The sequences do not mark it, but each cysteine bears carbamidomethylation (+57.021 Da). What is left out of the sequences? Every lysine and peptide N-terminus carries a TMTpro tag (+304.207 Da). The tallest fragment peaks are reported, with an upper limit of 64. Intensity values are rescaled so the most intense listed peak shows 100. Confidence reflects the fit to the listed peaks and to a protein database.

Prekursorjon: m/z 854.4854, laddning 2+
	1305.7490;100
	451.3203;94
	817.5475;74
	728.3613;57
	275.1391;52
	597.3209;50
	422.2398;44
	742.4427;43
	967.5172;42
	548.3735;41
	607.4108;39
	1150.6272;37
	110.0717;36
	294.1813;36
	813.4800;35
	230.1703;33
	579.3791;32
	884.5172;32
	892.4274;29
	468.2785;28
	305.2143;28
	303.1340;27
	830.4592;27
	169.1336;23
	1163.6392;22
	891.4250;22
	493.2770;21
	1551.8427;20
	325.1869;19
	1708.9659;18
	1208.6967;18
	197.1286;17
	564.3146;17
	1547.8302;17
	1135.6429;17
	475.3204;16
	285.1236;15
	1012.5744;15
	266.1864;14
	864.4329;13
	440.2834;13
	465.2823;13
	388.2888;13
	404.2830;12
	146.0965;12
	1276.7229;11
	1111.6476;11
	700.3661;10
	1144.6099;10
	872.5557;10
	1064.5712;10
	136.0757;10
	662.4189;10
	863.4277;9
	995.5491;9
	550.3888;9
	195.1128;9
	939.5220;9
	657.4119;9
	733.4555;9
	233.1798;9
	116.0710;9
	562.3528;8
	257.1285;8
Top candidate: YEMYPLGVK
Est. probability: 99%
Not ruled out: none in contention
Mods: only the fixed ones; Share of listed intensity explained: 29%; Cleavages seen: 7 of 8; Source protein: D-beta-hydroxybutyrate dehydrogenase, mitochondrial (BDH1, Q02338); Location: 224-232; Protein's organism: Homo sapiens
Ion assignments: 451.3203 (y1+); 550.3888 (y2+); 607.4108 (y3+); 817.5475 (y5+); 1111.6476 (y7+); 468.2785 (b1+); 597.3209 (b2+); 728.3613 (b3+); 891.4250 (b4+); 440.2834 (a1+); 700.3661 (a3+); 863.4277 (a4+); 136.0757 (imm Y); 305.2143 (intact tag)

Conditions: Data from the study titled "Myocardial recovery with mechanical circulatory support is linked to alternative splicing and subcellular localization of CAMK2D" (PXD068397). Origin (species): Homo sapiens. Proteins were proteolysed with trypsin. Instrument for these spectra: Q Exactive HF-X. Note that fragments of known charge are reported as if singly charged.